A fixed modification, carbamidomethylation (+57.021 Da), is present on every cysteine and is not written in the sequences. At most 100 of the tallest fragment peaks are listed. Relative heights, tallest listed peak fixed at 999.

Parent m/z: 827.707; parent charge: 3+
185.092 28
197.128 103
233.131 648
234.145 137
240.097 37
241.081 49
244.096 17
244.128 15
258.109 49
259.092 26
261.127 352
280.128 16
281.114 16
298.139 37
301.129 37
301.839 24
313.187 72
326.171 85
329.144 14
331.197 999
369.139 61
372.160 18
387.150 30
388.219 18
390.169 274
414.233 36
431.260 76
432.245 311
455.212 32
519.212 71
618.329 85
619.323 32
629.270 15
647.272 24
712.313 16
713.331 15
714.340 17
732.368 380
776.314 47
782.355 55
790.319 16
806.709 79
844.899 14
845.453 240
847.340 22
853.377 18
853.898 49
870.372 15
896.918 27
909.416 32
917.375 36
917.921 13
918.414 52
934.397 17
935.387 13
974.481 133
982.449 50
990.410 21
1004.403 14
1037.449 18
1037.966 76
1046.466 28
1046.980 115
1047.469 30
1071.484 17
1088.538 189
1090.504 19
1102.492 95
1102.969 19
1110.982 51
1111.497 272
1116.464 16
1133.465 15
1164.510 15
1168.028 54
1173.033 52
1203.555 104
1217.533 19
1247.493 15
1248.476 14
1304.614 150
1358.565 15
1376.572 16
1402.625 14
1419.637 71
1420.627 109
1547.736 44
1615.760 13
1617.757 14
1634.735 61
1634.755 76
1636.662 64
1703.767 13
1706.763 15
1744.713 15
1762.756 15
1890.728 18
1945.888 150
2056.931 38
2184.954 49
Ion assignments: y2 +SK (234.145); y3 +P (331.197); y4 +T (432.245); y5 +W (618.329); y6 +N (732.368); y7 +I (845.453); y8 +E (974.481); y9 +N (1088.538); y10 +D (1203.555); y11 +T (1304.614); y12 +D (1419.637); y13 +K (1547.736); y14 +S (1634.755); y16 2+ +EA (917.921); y18 2+ +EQ (1046.466); y19 2+ +E (1110.982); b2 +M[Oxidation]L (261.127); b3 +E (390.169); b4 +E (519.212); b5 +Q (647.272); b6 +E (776.314); b7 +A (847.340); b14 (1636.662); y3-H2O (313.187); y4-H2O (414.233); y12-NH3 (1402.625); y14-NH3 (1617.757); y15-NH3 2+ (844.899); y16-NH3 2+ (909.416); y17-NH3 (1945.888); y18-NH3 2+ (1037.966); y19-NH3 2+ (1102.492); b2-CH4SO (197.128); b3-CH4SO (326.171); b3-H2O (372.160); b4-CH4SO (455.212); b6-CH4SO (712.313); a2 (233.131); int(PS) (185.092); int(EQ-H2O) (240.097); int(EE-H2O) (241.081); int(KD) (244.128); int(EQ) (258.109); int(EE) (259.092); int(NW) (301.129); int(QEA) (329.144); int(EEQ-H2O) (369.139); int(EEQ) (387.150)
Match: M[Oxidation]LEEQEASKDTDNEINWTPSK
Confidence in the match: 99%
PTMs: oxidation on M1
Formula: C103H161N27O42S
Matched intensity: 76%
Protein's organism: Sordaria macrospora
Order not shown by the fragments: M1-L2, S20-K21

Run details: The biological source of the sample is Sordaria macrospora. Sample conditions: strain: R19027 (wild type); genotype: wild type; genome: PRJNA391581; material: mycelium; time: 7 days; medium: BMM liquid medium; method: trypsin digestion, pH 8. Digestion: trypsin.